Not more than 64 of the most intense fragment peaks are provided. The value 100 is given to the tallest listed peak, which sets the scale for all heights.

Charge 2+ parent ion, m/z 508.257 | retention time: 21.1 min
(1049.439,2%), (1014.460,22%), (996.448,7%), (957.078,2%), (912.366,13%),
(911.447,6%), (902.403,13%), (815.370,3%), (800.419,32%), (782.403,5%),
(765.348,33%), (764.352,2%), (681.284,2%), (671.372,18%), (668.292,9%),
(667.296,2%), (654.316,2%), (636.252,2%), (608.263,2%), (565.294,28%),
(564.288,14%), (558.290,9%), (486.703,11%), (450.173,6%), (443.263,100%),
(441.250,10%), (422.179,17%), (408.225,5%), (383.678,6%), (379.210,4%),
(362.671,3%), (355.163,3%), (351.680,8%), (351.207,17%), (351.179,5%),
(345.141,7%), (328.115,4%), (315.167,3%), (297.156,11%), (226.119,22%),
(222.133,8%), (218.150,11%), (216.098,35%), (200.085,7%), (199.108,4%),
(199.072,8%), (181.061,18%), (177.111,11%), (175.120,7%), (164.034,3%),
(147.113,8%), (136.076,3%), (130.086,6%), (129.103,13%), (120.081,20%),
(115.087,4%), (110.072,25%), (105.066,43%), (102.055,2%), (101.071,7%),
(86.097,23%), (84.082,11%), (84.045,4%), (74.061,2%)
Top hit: SQELDPQAK (0.99)
Mods: none
Calculated monoisotopic mass: 1014.4982 Da
Intensity explained: 43%
Bonds covered: 6 of 8
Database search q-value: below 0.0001
Protein: V-type ATP synthase alpha chain (atpA, A0A0B7GVM1)
Protein positions: 574-582
Residues whose order the peaks leave open: S1-Q2, P6-Q7
Marked peaks: {"imm E-H2O": 84.045, "imm K-NH3": 84.082, "imm L/I": 86.097, "imm Q": 101.071, "imm E": 102.055, "y1-H2O": 129.103, "y1-NH3": 130.086, "y1": 147.113, "b2-NH3": 199.072, "b2": 216.098, "y2": 218.150, "y4++": 222.133, "internal-PQA": 297.156, "b3-NH3": 328.115, "b3": 345.141, "y4": 443.263, "y5": 558.290, "y6": 671.372, "y7-H2O": 782.403, "y7": 800.419, "y8-NH3": 911.447}

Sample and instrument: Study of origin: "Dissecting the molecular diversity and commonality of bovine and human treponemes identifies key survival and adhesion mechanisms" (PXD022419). Sample conditions: organism: Treponema phagedenis; material: cell pellet. Digested with trypsin. MS used: Q Exactive.